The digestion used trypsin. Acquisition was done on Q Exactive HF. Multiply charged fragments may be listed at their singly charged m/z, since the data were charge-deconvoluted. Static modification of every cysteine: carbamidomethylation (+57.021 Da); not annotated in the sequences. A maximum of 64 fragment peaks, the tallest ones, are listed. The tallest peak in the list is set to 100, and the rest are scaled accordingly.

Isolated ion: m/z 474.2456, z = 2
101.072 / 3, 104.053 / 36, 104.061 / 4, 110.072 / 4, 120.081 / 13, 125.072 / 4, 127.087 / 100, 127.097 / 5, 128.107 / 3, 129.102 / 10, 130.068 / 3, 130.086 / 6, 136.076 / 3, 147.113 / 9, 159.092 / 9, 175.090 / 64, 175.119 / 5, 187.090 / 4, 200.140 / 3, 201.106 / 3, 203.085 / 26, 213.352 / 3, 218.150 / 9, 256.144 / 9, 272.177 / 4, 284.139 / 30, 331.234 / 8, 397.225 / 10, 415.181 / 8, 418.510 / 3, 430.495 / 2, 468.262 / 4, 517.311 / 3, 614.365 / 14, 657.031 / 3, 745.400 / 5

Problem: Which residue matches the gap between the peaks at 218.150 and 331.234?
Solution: The spacing of 113.084 matches leucine or isoleucine (L/I), whose residue mass is 113.084.

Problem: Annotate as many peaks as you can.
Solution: 147.113 is y1+, 218.150 is y2+, 331.234 is y3+, 517.311 is y4+, 614.365 is y5+, 745.400 is y6+, 203.085 is b2+, 129.102 is y1-H2O+, 130.086 is y1-NH3+, 200.140 is y2-H2O+, 175.090 is a2+, 256.144 is int PW-CO, 284.139 is int PW, 397.225 is int PWI, 415.181 is int MPW, 468.262 is int PWIA, 104.053 is immonium M, 159.092 is immonium W

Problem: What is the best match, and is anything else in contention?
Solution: AMMPWIAK (99%)